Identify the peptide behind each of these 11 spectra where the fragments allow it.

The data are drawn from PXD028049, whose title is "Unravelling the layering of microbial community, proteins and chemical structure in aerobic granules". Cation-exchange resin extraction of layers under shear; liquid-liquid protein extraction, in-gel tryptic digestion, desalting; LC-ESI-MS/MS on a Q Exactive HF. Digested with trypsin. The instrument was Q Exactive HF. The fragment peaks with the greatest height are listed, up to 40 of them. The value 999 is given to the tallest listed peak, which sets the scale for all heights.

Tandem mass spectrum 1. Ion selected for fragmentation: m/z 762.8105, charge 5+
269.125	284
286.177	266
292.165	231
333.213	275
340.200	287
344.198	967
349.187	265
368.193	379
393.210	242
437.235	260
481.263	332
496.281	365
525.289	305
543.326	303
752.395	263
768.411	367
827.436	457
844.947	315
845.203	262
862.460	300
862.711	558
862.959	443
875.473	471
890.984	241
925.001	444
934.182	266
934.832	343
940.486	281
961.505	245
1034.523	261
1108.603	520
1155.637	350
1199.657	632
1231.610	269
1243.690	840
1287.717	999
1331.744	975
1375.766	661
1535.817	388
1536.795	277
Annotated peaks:
y_3 +VSK 333.213
y_4 +Y 496.281
y_13 1535.817
y_13^2+ 768.411
y_15^2+ +LT 875.473
y_16^2+ +V 925.001
y_20^2+ 1108.603
y_25^3+ 934.182
y_6-H2O^2+ 368.193
b_3-H2O 344.198
int(PGN) 269.125
int(TIA) 286.177
Possible identities:
#1 FTIAASFGNVHGVYKPGNVVLTPTILRDSQEYVSK with an M+2 precursor, 55%
#2 other, 45%
Measured neutral mass: 3809.016 Da (M+2 peak)

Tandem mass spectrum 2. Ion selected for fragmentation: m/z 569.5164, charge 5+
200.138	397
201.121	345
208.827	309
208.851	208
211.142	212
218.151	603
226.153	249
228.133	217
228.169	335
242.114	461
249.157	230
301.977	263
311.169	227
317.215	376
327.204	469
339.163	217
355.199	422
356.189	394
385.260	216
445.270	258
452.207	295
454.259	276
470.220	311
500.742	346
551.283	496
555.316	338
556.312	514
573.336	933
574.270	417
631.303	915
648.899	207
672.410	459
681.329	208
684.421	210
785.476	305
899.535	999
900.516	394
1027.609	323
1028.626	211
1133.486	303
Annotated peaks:
y_2 +AK 218.151
y_3 +V 317.215
y_4 +Q 445.270
y_5 +Q 573.336
y_6 +V 672.410
y_7 +L 785.476
y_8 +N 899.535
y_9 +K 1027.609
y_12^2+ +GIV 648.899
y_13^2+ +A 684.421
b_2 +KP 226.153
b_9^2+ 500.742
b_10^2+ +F 574.270
b_11^2+ +N 631.303
y_2-H2O 200.138
y_2-NH3 201.121
y_5-NH3 556.312
int(NL) 228.133
int(VK) 228.169
int(VQQ) 356.189
Possible identities:
#1 KPGMDRSDLFNVNAGIVKNLVQQVAK with an M+2 precursor, 95%
Molecular formula: C124H209N37O37S
Bonds covered: 14 of 25
Measured neutral mass: 2842.546 Da (M+2 peak)

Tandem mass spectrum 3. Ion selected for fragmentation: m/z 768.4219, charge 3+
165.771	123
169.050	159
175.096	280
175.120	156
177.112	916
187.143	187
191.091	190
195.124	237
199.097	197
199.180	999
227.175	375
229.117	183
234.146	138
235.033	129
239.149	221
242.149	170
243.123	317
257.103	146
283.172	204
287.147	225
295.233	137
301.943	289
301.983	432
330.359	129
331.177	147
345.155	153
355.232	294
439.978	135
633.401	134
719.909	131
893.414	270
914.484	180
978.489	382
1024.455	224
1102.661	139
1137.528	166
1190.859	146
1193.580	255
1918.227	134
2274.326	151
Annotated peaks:
y_2 +SK 234.146
y_8 893.414
y_9 +M 1024.455
y_10 +L 1137.528
b_2 +II 227.175
b_3 +Q 355.232
a_2 199.180
Possible identities:
#1 IIQLKLEQQALMKESDEASK with an M+1 precursor, 90%
Molecular formula: C99H172N26O34S
Bonds covered: 6 of 19
Measured neutral mass: 2302.244 Da (M+1 peak)

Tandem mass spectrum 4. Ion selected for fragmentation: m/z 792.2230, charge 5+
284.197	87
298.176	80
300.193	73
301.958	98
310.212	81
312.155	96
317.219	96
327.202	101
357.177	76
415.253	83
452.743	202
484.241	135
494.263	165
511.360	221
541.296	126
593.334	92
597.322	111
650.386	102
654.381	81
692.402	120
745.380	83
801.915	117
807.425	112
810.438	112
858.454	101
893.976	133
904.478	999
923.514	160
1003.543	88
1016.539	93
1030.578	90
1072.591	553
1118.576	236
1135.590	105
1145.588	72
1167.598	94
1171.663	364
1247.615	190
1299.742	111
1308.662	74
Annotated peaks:
y_4 494.263
y_5 +V 593.334
y_6 +V 692.402
y_7 +D 807.425
y_8 +P 904.478
y_8^2+ 452.743
y_9 +V 1003.543
y_10 +D 1118.576
b_3 +SLV 300.193
b_7 745.380
b_12 1247.615
b_15^2+ +IEI 801.915
b_16^2+ +I 858.454
b_17^2+ +A 893.976
b_22^2+ 1135.590
b_5-H2O 484.241
int(PLS) 298.176
int(DVP) 312.155
int(IVN) 327.202
int(NIE) 357.177
int(PLSGEI) 597.322
Possible identities:
#1 SLVSDDKKDTGTIEIIAPLSGEIVNIEDVPDVVFAEK with an M+1 precursor, 85%
#2 other, 15%
Molecular formula: C175H287N41O62
Bonds covered: 14 of 36
Measured neutral mass: 3956.079 Da (M+1 peak)

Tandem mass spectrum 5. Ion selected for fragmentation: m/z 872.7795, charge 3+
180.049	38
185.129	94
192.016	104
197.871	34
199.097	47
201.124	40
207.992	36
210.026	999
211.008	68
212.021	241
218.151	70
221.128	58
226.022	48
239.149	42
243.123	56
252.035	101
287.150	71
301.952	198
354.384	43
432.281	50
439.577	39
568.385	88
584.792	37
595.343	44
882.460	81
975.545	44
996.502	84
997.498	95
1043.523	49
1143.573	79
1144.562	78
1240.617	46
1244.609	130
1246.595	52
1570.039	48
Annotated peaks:
y_2 +AK 218.151
y_4 +TI 432.281
y_5 +Y 595.343
y_8 +GTE 882.460
y_9 +N 996.502
y_10 +F 1143.573
y_11 +T 1244.609
b_2 +AL 185.129
b_6 568.385
b_11 1043.523
y_2-NH3 201.124
b_14-H2O 1240.617
y_9 13C 997.498
Possible identities:
#1 ALLKAASEGSDGASLTFNGTEYTIAK with an M+1 precursor, 90%
Molecular formula: C114H183N29O41
Bonds covered: 10 of 25
Measured neutral mass: 2615.317 Da (M+1 peak)

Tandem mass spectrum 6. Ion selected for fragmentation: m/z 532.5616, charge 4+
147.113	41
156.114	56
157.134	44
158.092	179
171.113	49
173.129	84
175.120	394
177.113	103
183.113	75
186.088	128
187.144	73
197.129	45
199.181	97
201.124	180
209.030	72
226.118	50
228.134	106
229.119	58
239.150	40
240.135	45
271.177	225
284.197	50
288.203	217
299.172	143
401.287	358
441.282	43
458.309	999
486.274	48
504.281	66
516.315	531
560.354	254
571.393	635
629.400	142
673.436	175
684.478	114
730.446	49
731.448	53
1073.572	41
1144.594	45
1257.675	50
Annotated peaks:
y_1 +R 175.120
y_2 +I 288.203
y_3 +I 401.287
y_4 +G 458.309
y_5 +I 571.393
y_6 +I 684.478
b_2 +NA 186.088
b_3 +L 299.172
y_4-NH3 441.282
a_2 158.092
a_3 271.177
int(IG) 171.113
int(TV-CO) 173.129
int(TV-H2O) 183.113
int(TV) 201.124
int(IIG) 284.197
Possible identities:
#1 NALKKGELTVDDSAIIGIIR with an M+1 precursor, 90%
Molecular formula: C93H164N26O30
Bonds covered: 8 of 19
Measured neutral mass: 2126.217 Da (M+1 peak)

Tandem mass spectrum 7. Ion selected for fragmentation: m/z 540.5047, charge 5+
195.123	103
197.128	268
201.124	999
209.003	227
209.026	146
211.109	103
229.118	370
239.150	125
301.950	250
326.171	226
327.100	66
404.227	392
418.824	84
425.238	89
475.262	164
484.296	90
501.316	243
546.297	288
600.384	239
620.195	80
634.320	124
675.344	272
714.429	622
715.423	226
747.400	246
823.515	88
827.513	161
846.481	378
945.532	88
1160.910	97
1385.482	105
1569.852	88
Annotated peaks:
y_4 501.316
y_5 +V 600.384
y_6 +N 714.429
y_7 +L 827.513
b_2 +EV 229.118
b_3 +P 326.171
b_4 +V 425.238
y_4-NH3 484.296
b_2-H2O 211.109
a_2 201.124
int(VP) 197.128
Possible identities:
#1 EVPVEVKPEVRVEGGQHLNVNVLR with an M+2 precursor, 90%
Molecular formula: C118H198N36O36
Bonds covered: 7 of 23
Measured neutral mass: 2697.487 Da (M+2 peak)

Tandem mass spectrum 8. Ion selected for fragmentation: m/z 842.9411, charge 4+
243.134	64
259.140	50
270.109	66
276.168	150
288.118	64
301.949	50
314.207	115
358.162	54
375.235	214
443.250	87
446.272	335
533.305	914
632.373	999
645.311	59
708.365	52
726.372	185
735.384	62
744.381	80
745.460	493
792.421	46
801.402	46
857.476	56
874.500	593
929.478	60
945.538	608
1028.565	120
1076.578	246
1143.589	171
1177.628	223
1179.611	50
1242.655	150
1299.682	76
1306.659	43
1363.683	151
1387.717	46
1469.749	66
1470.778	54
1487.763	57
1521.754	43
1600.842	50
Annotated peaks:
y_2 +TR 276.168
y_3 +V 375.235
y_4 +A 446.272
y_5 +S 533.305
y_6 +V 632.373
y_7 +I 745.460
y_8 +E 874.500
y_9 +A 945.538
b_3 +SLI 314.207
b_4 +E 443.250
b_6 +DS 645.311
b_7 +V 744.381
b_8 +G 801.402
b_10 +KV 1028.565
b_11 +D 1143.589
b_12 +V 1242.655
b_13 +G 1299.682
b_15 +ST 1487.763
b_16 +L 1600.842
y_2-NH3 259.140
y_8-NH3 857.476
b_7-H2O 726.372
b_15-H2O 1469.749
b_15-H2O^2+ 735.384
b_16-NH3^2+ 792.421
int(IE) 243.134
int(ESA-H2O) 270.109
int(ESA) 288.118
int(IED) 358.162
Possible identities:
#1 SLIEDSVGKVDVGSTLVESAGETM[Oxidation]AEIVSAVTR with an M+3 precursor, 90%
Molecular formula: C141H241N37O55S
Bonds covered: 19 of 32
Measured neutral mass: 3367.735 Da (M+3 peak)

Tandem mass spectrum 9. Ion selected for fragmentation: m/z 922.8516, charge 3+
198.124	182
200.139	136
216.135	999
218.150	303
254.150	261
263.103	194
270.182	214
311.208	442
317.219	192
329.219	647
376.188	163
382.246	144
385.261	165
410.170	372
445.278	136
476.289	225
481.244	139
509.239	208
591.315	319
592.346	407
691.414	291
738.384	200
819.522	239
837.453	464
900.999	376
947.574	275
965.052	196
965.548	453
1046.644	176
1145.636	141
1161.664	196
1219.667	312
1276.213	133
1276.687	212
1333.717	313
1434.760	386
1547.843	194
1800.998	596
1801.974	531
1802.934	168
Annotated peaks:
y_2 +AK 218.150
y_3 +V 317.219
y_4 +Q 445.278
y_5 +F 592.346
y_6 +V 691.414
y_8 +QK 947.574
y_9 +V 1046.644
y_10 +D 1161.664
y_11 +D 1276.687
y_12 +G 1333.717
y_13 +T 1434.760
y_14 +I 1547.843
y_17 +PGV 1800.998
y_17^2+ 900.999
y_18^2+ +K 965.052
y_21^2+ +DFV 1145.636
b_2 +SK 216.135
b_3 +I 329.219
b_4 +F 476.289
b_5 +D 591.315
b_6 +F 738.384
b_7 +V 837.453
b_8 +K 965.548
y_2-H2O 200.139
b_2-H2O 198.124
b_3-H2O 311.208
int(PGV) 254.150
int(FD) 263.103
int(GVI) 270.182
int(IFD) 376.188
int(VKPG) 382.246
int(FDF) 410.170
int(FDFV) 509.239
Possible identities:
#1 SKIFDFVKPGVITGDDVQKVFQVAK with an M+1 precursor, 99%
Molecular formula: C129H205N31O36
Bonds covered: 19 of 24
Measured neutral mass: 2765.533 Da (M+1 peak)

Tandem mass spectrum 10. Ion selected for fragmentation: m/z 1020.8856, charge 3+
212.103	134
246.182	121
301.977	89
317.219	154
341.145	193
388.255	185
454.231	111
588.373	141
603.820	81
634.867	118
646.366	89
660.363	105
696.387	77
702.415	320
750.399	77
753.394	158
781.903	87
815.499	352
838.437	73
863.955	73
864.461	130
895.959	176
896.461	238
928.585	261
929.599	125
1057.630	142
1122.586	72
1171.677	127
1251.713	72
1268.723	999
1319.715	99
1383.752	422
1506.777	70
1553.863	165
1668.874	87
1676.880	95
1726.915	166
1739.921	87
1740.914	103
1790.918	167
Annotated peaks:
y_2 +VK 246.182
y_3 +A 317.219
y_4 +A 388.255
y_6 +SL 588.373
y_7 +N 702.415
y_8 +L 815.499
y_9 +L 928.585
y_10 +E 1057.630
y_11 +N 1171.677
y_12 +P 1268.723
y_12^2+ 634.867
y_13 +D 1383.752
y_15 +GI 1553.863
y_16 +D 1668.874
y_17 +A 1739.921
b_9^2+ 603.820
b_10 +I 1319.715
b_10^2+ 660.363
b_12^2+ +AD 753.394
b_13^2+ +G 781.903
b_15 +ID 1790.918
b_15^2+ 895.959
b_15-CH4SO 1726.915
int(PN) 212.103
int(PNE) 341.145
int(PNEL) 454.231
b_15^2+ 13C 896.461
y_17 13C 1740.914
Possible identities:
#1 KLQQYREM[Oxidation]LIADGIDPNELLNSLAAVK with an M+2 precursor, 99%
Molecular formula: C134H224N36O43S
Bonds covered: 16 of 26
Measured neutral mass: 3059.635 Da (M+2 peak)

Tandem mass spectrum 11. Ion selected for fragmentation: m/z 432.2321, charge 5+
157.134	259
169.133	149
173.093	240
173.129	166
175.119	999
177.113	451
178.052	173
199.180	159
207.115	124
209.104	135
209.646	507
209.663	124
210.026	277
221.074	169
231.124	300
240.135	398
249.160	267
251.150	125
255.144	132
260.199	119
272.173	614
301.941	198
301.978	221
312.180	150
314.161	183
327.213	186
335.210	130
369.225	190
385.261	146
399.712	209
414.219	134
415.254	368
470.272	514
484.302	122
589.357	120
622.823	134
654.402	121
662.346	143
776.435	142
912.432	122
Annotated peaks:
y_1 +R 175.119
y_2 +P 272.173
y_3 +P 369.225
y_4 +T 470.272
y_7^2+ +GRD 399.712
y_11^2+ 622.823
b_6 662.346
y_2-NH3 255.144
Possible identities:
#1 GAEKIYLHAFLDGRDTPPR with an M+1 precursor, 90%
Molecular formula: C97H150N28O28
Bonds covered: 7 of 18
Measured neutral mass: 2156.124 Da (M+1 peak)